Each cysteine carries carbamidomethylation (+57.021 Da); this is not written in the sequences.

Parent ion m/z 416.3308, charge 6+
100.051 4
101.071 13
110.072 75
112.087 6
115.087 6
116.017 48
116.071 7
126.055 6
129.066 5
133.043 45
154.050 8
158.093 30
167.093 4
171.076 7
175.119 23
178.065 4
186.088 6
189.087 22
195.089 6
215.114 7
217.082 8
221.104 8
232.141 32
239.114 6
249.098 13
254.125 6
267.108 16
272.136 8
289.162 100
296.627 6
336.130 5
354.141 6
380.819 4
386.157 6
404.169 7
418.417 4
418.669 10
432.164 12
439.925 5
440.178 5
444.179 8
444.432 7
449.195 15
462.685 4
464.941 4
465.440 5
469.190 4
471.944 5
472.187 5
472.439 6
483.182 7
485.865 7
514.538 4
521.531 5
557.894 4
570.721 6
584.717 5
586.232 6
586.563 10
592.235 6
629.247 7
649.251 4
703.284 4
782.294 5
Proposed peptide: SEHEHCGHGHQHEHGQCCGGR (0.99)
PTMs: only the fixed ones
Molecular formula: C95H137N41O34S3
Precursor mass error: -0.1 ppm
Intensity explained: 68%
Backbone bonds with an ion: 10 of 20
Order not fixed by the main ion series: S1-E2, H5-H10, Q11-E13, H14-G15, Q16-C17
Matched peaks: y3 = 289.162; immonium H = 110.072; immonium C(cam) = 133.043; y2 = 232.141; y1-NH3 = 158.093; y1 = 175.119; a2 = 189.087; int. EH = 267.108; y4 = 449.195; int. EH-H2O = 249.098; immonium Q = 101.071; y4-NH3 = 432.164; b15^3+ iso1 = 586.563; b2 = 217.082; y3-NH3 = 272.136; y2-NH3 = 215.114; b4 = 483.182; int. HEH = 404.169; b15^3+ = 586.232; b3 = 354.141; immonium R-NH3 = 112.087; int. EH-CO = 239.114; int. GQ = 186.088; int. HEH-H2O = 386.157; int. GH = 195.089; b10^2+ = 584.717; b3-H2O = 336.130; b13^3+ = 521.531; int. GH-CO = 167.093

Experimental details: The peptides result from digestion with trypsin. Mass spectrometer Q Exactive HF, fragmentation HCD.